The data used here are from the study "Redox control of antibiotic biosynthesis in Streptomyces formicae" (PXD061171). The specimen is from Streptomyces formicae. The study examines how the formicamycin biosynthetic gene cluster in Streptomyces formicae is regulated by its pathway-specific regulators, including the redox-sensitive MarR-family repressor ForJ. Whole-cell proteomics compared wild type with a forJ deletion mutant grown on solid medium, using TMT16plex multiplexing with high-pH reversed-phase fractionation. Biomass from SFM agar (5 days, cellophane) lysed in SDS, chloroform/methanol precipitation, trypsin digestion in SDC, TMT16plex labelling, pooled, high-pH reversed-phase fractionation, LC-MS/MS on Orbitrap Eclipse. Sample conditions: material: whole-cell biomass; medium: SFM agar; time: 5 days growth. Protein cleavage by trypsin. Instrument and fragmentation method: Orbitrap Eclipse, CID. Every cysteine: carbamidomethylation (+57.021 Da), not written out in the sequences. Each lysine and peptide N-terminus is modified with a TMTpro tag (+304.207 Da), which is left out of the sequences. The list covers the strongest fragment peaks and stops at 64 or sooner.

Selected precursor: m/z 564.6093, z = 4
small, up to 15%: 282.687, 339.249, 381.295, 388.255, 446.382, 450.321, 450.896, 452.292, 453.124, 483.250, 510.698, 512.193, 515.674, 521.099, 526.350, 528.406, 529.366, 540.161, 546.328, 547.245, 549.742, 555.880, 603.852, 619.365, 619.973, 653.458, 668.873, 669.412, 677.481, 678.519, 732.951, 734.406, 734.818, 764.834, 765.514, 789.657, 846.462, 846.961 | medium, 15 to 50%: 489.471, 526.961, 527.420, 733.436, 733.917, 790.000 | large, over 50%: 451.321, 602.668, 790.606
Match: KVDATNVELILK, probability 0.90
PTMs: only the fixed ones
Backbone bonds with an ion: 4 of 11
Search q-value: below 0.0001
Protein match: ABC-type dipeptide transport system, periplasmic component (KY5_2634, A0A291Q7R3)
Protein positions: 171-182
Organism: Streptomyces formicae
Observed mass: 2254.408 Da
Annotated peaks: 339.249 -> y3 2+ | 451.321 -> y1 | 619.365 -> b6 2+ | 677.481 -> y3 | 733.436 -> b8 2+ | 790.000 -> b9 2+